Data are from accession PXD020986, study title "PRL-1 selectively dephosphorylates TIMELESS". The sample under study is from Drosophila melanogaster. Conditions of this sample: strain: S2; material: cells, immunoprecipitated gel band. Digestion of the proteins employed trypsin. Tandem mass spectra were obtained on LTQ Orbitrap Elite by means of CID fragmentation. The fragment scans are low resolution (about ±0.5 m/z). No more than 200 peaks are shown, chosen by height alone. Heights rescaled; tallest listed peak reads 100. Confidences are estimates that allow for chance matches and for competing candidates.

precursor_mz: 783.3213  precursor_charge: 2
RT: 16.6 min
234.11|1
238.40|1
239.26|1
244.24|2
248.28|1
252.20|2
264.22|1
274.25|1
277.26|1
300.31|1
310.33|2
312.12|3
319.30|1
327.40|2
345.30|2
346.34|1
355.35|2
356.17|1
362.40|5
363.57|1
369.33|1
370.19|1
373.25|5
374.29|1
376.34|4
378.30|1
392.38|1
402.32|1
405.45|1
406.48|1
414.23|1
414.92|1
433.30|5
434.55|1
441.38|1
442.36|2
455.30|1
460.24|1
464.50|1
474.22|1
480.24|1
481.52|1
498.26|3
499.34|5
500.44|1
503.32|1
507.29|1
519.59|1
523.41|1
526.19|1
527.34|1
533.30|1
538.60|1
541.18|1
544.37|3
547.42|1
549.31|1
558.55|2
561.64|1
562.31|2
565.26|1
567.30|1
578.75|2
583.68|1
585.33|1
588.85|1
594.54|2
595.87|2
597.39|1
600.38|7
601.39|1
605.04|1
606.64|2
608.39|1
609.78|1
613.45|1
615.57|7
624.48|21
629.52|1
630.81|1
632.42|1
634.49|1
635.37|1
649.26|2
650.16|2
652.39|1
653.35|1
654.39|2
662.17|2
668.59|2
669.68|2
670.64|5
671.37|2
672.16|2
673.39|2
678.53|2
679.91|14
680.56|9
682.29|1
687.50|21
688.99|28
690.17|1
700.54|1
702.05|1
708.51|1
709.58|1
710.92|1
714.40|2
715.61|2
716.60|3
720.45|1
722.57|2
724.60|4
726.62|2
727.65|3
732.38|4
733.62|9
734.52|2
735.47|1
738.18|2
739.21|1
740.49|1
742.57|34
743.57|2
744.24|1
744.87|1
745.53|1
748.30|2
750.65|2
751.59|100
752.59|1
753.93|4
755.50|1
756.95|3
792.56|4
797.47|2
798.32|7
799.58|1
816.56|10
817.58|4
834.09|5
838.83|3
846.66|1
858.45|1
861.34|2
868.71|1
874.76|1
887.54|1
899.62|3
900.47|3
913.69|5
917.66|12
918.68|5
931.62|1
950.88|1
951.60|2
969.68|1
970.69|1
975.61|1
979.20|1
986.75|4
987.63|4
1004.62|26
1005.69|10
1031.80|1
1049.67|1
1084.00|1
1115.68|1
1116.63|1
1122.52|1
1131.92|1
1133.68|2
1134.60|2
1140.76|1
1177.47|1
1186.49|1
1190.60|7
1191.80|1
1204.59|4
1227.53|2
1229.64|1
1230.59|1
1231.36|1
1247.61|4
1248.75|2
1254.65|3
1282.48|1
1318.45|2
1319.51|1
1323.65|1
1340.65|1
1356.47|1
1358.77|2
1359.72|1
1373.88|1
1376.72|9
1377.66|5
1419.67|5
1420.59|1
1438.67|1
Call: (ac)-M(ox)EGGESTESTHNTK, 0.99
PTMs: acetylation on the N-terminus and oxidation on M1; Bond coverage: 12 of 13; Protein: Period circadian protein (per, P07663)
Labelled peaks: 345.30 = y3-NH3, 362.40 = y3, 363.57 = y3 13C, 376.34 = b3, 433.30 = b4, 499.34 = y4, 500.44 = y4 13C, 544.37 = b5-H2O, 562.31 = b5, 600.38 = y5, 601.39 = y5 13C, 624.48 = y12++, 649.26 = b6, 679.91 = y13-H2O++, 687.50 = y6, 688.99 = y13++, 732.38 = b7-H2O, 816.56 = y7, 817.58 = y7 13C, 899.62 = y8-H2O, 917.66 = y8, 918.68 = y8 13C, 1004.62 = y9, 1005.69 = y9 13C, 1133.68 = y10, 1190.60 = y11, 1191.80 = y11 13C, 1204.59 = b11, 1247.61 = y12, 1248.75 = y12 13C, 1376.72 = y13, 1377.66 = y13 13C, 1419.67 = b13, 1420.59 = b13 13C